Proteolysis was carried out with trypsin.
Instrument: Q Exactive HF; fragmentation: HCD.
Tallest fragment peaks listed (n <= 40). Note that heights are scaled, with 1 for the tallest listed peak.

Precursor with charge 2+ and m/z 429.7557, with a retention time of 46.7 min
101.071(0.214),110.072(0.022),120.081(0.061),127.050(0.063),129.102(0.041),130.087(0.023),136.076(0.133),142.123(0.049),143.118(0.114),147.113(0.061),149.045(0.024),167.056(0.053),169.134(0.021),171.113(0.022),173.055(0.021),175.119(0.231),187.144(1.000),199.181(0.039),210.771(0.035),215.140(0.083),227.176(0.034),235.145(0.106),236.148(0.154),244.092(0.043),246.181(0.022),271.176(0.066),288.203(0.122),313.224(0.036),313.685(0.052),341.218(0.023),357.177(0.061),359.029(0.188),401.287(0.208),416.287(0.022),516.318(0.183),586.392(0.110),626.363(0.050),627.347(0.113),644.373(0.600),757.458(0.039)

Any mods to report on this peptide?
None to report.

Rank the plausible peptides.
TLQDIIR (almost certain, 99%)

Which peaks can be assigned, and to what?
immonium Q: 101.071
y1: 175.119
a2: 187.144
int II-CO: 199.181
b2: 215.140
int II: 227.176
int QD: 244.092
y2-NH3: 271.176
y2: 288.203
y5-H2O++: 313.685
int LQD: 357.177
y3: 401.287
y4: 516.318
y5-H2O: 626.363
y5-NH3: 627.347
y5: 644.373
y6: 757.458

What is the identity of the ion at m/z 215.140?
The signal at m/z 215.140 corresponds to b2, namely the first 2 residues (TL), charge 1+.

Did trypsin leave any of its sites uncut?
No.

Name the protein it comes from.
Glycogen phosphorylase, brain form (PYGB, P11216), residues 304 to 310; it is shared, with other genes numbering 3.

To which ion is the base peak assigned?
That peak, m/z 187.144, is a2: the first 2 residues (TL), charge 1+, minus CO.